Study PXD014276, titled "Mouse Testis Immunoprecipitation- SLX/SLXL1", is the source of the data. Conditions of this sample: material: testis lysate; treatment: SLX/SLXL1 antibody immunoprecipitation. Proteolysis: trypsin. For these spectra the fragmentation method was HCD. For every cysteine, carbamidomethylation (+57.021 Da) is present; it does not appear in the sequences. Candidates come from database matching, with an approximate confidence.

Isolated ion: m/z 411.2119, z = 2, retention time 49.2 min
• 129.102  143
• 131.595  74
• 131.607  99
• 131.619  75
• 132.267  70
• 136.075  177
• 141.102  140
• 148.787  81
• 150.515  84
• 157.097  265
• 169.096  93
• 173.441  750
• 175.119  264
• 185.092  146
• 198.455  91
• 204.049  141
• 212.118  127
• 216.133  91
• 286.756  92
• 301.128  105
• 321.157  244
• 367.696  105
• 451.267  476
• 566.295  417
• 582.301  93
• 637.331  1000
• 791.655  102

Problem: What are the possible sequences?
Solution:
1. SPADIYR: 0.99

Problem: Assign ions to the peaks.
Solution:
136.075 → imm Y
141.102 → internal PA-CO
157.097 → a2
169.096 → internal PA
175.119 → y1
185.092 → b2
321.157 → y2-NH3
367.696 → y6(2+)
451.267 → y3
566.295 → y4
637.331 → y5

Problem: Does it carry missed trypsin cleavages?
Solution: It has none.